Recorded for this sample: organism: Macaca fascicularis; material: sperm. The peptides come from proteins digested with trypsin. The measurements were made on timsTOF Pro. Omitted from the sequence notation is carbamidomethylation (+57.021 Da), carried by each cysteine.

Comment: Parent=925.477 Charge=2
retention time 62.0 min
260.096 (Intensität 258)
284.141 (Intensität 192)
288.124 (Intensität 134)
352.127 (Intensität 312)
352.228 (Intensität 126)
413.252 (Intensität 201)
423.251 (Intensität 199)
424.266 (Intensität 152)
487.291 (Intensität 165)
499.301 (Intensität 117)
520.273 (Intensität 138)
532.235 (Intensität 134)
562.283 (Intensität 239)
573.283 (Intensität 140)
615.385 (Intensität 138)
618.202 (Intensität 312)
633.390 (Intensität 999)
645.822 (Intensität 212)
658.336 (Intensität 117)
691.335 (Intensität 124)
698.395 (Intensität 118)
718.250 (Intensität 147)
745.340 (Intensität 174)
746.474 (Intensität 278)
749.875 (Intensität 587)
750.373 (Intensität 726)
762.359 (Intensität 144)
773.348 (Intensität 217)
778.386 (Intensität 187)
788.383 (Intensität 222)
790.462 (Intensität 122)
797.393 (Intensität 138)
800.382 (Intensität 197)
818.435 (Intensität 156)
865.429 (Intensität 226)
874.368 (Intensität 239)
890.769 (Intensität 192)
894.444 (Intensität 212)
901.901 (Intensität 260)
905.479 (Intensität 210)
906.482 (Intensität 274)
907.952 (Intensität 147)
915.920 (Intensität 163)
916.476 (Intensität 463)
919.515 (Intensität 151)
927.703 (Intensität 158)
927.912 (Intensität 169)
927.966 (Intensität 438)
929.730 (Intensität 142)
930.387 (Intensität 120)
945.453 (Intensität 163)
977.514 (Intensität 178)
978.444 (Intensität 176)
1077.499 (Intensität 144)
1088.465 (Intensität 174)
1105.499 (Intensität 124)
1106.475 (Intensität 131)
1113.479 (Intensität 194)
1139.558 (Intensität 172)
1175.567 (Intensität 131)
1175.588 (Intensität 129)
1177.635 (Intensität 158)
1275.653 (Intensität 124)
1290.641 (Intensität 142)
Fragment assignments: b3 413.252, y3 423.251, y10-NH3²⁺ 573.283, y5 633.390, y11²⁺ 645.822, y6 746.474, b6-NH3 800.382, precursor-H2O²⁺ 916.476, y11 1290.641
Top candidate: QK[Carbamyl]LFQEDDGIPLYLK (15%); or [Carbamyl]-QKLFQEDDGIPLYLK (10%)
The fragments leave the site open.